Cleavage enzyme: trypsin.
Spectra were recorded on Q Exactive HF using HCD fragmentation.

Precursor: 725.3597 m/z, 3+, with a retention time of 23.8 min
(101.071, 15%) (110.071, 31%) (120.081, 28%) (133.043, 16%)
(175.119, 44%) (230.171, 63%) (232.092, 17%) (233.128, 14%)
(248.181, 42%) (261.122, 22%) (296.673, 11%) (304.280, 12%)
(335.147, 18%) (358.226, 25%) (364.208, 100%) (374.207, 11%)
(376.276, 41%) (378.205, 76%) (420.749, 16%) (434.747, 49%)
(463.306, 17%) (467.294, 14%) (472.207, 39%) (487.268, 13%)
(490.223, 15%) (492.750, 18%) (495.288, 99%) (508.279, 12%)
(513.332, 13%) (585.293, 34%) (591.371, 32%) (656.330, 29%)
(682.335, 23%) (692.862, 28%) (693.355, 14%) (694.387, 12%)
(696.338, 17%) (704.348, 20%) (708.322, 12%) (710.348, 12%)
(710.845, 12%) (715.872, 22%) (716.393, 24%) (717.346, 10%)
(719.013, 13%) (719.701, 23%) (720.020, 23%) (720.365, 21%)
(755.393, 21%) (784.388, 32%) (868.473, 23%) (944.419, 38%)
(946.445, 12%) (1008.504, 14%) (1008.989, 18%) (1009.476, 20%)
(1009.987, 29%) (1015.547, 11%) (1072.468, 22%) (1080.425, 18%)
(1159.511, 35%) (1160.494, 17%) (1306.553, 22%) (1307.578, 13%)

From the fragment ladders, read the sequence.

For the precursor at m/z 725.3597 in charge state 3+, the neutral mass is 2173.057 Da.

We read the y series from the C-terminus, starting from water plus a proton (19.018):
y1 175.119: +156.101 = R
y2 335.147: +160.028 = C(+57.02)
y3 472.207: +137.060 = H
y4 585.293: +113.086 = L/I
y5 656.330: +71.037 = A
y6 784.388: +128.058 = Q
y7 944.419: +160.031 = C(+57.02)
y8 1072.468: +128.049 = Q
y9 1159.511: +87.043 = S
What remains between the final y ion and the whole peptide (MH+)? 1014.55 = a gap of unknown composition

Series: b; read from: N-terminus; start: a proton (1.007):
b1 358.226: +357.219 = Q with the terminal +229.16
b2 495.288: +137.062 = H
b4 755.393: +260.105 = a gap (could be L/I + M(+15.99), or P + Y, in either order)
b5 868.473: +113.080 = L/I
b6 1015.547: +147.074 = F

That gives [TMT6plex]-QH<260.105>LFSQC[Carbamidomethyl]QALHC[Carbamidomethyl]R; these steps do not settle the rest. Read L as L or I.

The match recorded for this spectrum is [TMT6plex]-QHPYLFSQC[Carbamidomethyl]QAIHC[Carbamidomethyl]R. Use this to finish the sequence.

PY accounts for the 260.105 gap (calc. 260.116).
Total: 2173.051 Da calculated, 2173.057 Da from the precursor.

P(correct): 99%
Ion assignments: 175.12 -> y1, 335.15 -> y2, 472.21 -> y3, 585.29 -> y4, 656.33 -> y5, 784.39 -> y6, 944.42 -> y7, 1072.47 -> y8, 1159.51 -> y9, 1306.55 -> y10, 710.35 -> y11^2, 358.23 -> b1, 495.29 -> b2, 296.67 -> b3^2, 755.39 -> b4, 378.21 -> b4^2, 868.47 -> b5, 434.75 -> b5^2, 1015.55 -> b6, 508.28 -> b6^2, 467.29 -> a2, 233.13 -> internal-PY-CO, 261.12 -> internal-PY, 374.21 -> internal-PYL, 101.07 -> Imm-Q, 110.07 -> Imm-H, 120.08 -> Imm-F, 133.04 -> Imm-C(cam), 230.17 -> intact tag, 710.85 -> y11^2 iso1